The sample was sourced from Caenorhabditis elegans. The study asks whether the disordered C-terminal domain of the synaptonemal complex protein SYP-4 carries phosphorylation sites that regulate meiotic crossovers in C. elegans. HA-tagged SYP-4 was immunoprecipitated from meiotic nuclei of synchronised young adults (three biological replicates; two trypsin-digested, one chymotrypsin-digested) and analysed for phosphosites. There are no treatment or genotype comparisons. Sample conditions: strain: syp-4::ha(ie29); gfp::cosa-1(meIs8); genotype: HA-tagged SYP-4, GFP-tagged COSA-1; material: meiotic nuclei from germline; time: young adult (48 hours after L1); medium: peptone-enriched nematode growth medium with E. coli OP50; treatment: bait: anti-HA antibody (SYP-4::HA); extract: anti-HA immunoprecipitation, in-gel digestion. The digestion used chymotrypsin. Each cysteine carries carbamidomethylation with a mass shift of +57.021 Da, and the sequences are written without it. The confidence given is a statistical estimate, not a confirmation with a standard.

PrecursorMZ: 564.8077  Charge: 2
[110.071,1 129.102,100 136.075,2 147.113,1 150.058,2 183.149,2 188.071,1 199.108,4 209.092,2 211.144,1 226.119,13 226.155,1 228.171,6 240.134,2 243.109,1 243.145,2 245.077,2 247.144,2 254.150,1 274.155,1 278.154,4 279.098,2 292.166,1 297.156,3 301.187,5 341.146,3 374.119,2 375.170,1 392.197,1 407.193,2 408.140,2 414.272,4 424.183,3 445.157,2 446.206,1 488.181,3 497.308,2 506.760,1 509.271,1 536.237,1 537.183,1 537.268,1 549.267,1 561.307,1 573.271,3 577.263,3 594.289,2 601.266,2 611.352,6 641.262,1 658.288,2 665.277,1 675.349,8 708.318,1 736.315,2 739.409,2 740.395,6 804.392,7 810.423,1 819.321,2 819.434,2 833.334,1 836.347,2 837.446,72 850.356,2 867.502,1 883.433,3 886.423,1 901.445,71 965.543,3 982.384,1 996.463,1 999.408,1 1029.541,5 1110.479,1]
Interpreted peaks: 147.113 [y1 +K], 301.187 [y3 +GP], 414.272 [y4 +L], 561.307 [y5 +M(+15.99)], 675.349 [y6 +N], 804.392 [y7 +E], 901.445 [y8 +P], 1029.541 [y9 +K], 228.171 [b2 +VK], 129.102 [y1-H2O], 226.155 [y2-H2O], 497.308 [y5-CH4SO], 611.352 [y6-CH4SO], 740.395 [y7-CH4SO], 837.446 [y8-CH4SO], 883.433 [y8-H2O], 965.543 [y9-CH4SO], 506.760 [y9-NH3 2+], 211.144 [b2-NH3], 810.423 [b7-H2O], 341.146 [internal-PEN], 375.170 [internal-NM(+15.99)L], 488.181 [internal-PENM(+15.99)], 601.266 [internal-PENM(+15.99)L], 658.288 [internal-PENM(+15.99)LG]
Putative peptide: VKPENM(+15.99)LGPK, probability 99%
PTMs: oxidation on M6
Calculated monoisotopic mass: 1127.6009 Da
Precursor error: -0.0 ppm
Share of listed intensity explained: 76%
Bonds covered: 8 of 9
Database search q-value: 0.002
Protein: Probable fumarate hydratase, mitochondrial (fum-1, O17214)
Order not fixed by the main ion series: G8-P9